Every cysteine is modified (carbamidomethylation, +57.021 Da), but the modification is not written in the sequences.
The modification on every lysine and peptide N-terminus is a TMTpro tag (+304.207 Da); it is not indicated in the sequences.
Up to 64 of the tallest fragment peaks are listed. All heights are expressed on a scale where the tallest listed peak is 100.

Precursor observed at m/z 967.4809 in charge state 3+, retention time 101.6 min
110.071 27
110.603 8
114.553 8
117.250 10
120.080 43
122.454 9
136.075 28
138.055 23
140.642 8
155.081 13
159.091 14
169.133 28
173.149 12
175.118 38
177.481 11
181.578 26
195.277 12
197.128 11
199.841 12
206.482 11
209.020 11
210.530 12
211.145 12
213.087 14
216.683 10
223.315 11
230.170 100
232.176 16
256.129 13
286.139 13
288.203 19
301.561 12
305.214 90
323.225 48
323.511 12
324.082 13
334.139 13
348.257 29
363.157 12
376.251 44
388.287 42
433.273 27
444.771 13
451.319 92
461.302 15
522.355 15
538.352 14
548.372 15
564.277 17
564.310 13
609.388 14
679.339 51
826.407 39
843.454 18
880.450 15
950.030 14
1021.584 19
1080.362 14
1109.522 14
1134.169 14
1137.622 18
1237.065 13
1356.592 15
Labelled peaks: 451.319: y1 | 609.388: y3 | 1021.584: y7 | 433.273: b1 | 564.310: b2 | 679.339: b3 | 826.407: b4 | 1109.522: b7 | 120.080: Imm-F | 305.214: intact tag
Top hit: QMDFPGESSSQSFFPVESGTK
Posterior probability: 90%
PTMs: only the fixed ones; Molecular formula: C116[13C]14H196N26[15N]4O42S; Precursor mass error: +0.5 ppm; Residues whose order the peaks leave open: P5-E7, S8-F14, P15-S18, G19-T20

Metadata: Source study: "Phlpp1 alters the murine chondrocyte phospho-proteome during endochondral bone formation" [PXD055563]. The specimen is from Mus musculus. Digested with trypsin. Data acquired on Orbitrap Fusion Lumos.